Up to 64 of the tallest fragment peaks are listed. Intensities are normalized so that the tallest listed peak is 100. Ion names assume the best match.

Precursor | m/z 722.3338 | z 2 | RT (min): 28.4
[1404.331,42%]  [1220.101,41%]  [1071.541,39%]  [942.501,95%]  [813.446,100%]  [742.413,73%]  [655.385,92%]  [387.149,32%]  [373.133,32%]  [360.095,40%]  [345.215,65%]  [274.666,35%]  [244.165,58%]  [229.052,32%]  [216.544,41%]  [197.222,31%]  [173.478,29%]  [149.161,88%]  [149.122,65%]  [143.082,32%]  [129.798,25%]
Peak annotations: y8 at 813.446, y9 at 942.501, y6 at 655.385, y7 at 742.413, y3 at 345.215, y2 at 244.165, y10 at 1071.541, b4 at 373.133, b2 at 143.082
Sequence: AADDEEASPNVTPK (prob. 99%)
Precursor error: +0.4 ppm
Matched intensity: 54%
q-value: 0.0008
Stretches of unproven order: P9-V11, P13-K14

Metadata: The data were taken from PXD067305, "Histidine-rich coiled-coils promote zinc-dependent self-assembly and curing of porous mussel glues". The specimen is from Mytilus edulis. Protein cleavage by trypsin. The peptides were measured on Orbitrap Fusion.